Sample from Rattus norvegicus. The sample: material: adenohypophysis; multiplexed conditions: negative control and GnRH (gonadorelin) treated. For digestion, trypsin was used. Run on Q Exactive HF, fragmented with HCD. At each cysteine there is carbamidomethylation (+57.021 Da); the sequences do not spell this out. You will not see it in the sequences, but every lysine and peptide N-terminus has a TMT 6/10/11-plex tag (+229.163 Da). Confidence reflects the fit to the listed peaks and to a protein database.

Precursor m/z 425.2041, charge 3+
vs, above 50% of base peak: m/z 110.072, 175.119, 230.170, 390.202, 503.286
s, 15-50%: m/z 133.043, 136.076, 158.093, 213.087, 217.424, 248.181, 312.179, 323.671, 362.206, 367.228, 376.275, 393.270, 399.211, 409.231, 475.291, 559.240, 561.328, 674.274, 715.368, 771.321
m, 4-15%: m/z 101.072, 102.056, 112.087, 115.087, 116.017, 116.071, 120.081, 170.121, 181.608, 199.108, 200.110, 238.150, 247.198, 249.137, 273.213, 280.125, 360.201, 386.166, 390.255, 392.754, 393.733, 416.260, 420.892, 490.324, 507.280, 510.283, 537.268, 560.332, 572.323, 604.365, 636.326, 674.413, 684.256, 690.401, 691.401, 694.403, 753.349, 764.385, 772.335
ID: CLPDCSHR (99%)
Elemental formula: C48[13C]4H85N16[15N]O16S2; Share of listed intensity explained: 58%; Cleavages seen: 7 of 7
Annotation: immonium H (110.07); immonium R-NH3 (112.09); immonium C(cam) (133.04); y1-NH3 (158.09); y1 (175.12); y3^2+ (200.11); int. PD (213.09); tag ion (230.17); y4^2+ (280.13); y2 (312.18); a1 (362.21); y6^2+ (386.17); b1 (390.20); y3 (399.21); a2 (475.29); b2 (503.29); y4 (559.24); y5 (674.27); b4 (715.37); y6 (771.32)